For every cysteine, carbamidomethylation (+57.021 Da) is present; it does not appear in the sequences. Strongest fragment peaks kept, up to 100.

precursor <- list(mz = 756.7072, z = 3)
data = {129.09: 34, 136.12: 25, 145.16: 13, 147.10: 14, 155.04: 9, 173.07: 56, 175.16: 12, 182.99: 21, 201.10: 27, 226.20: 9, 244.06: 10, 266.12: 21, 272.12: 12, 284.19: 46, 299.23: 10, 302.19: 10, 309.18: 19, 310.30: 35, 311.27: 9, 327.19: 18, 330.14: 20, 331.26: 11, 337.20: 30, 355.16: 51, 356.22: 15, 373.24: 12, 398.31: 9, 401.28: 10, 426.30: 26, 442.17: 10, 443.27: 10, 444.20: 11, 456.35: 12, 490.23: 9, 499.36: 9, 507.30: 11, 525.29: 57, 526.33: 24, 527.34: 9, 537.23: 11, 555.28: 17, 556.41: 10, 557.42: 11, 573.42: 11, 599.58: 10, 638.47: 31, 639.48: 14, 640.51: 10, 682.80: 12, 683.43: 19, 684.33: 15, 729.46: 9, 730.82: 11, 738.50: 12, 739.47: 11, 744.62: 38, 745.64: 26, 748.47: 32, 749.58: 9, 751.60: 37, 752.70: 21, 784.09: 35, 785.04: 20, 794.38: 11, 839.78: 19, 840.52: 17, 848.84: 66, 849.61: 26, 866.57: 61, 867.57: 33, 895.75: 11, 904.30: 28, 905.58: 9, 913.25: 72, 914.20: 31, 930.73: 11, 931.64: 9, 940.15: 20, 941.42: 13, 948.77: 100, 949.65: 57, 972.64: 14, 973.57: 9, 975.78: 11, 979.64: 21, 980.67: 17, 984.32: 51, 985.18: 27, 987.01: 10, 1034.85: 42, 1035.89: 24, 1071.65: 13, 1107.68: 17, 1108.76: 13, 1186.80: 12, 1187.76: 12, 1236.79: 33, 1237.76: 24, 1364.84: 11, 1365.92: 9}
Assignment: EATAAEEAMKEQIDLISQYK
Certainty: very high
Alternative assignments: none in contention
Modifications: none | Molecular formula: C97H158N24O36S | Precursor error: +0.3 ppm | Intensity explained: 57% | Protein's organism: Toxoplasma gondii | Observed mass: 2267.100 Da | Order not fixed by the main ion series: E1-A2, S17-Q18
Assignments: y1 at 147.10 | y2 at 310.30 | y4 at 525.29 | y5 at 638.47 | y6 at 751.60 | y7 at 866.57 | y8 at 979.64 | y9 at 1107.68 | y10 at 1236.79 | y11 at 1364.84 | y12^2 at 748.47 | y13^2 at 784.09 | y14^2 at 848.84 | y15^2 at 913.25 | y16^2 at 948.77 | y17^2 at 984.32 | y18^2 at 1034.85 | b2 at 201.10 | b3 at 302.19 | b4 at 373.24 | b5 at 444.20 | b6 at 573.42 | y1-H2O at 129.09 | b3-H2O at 284.19 | b4-H2O at 355.16 | b5-H2O at 426.30 | b6-H2O at 555.28 | a2 at 173.07 | b9 or y15-H2O^2 at 904.30 | immonium Y at 136.12 | b4-H2O M+1 at 356.22 | y4 M+1 at 526.33 | y5 M+1 at 639.48 | y6 M+1 at 752.70 | y7 M+1 at 867.57 | y9 M+1 at 1108.76 | y10 M+1 at 1237.76 | y11 M+1 at 1365.92

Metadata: The analysed material came from Toxoplasma gondii. Isolated conoid preparation run on 12% Bis-Tris SDS-PAGE, lanes cut into three sections and pooled, in-gel trypsin digestion; 2 h gradient on C18 CSH nanocolumn, Orbitrap Eclipse OT-IT-HCD. Proteins were digested with trypsin. The spectra were recorded on Orbitrap Eclipse. The fragment scans are low resolution (about ±0.5 m/z).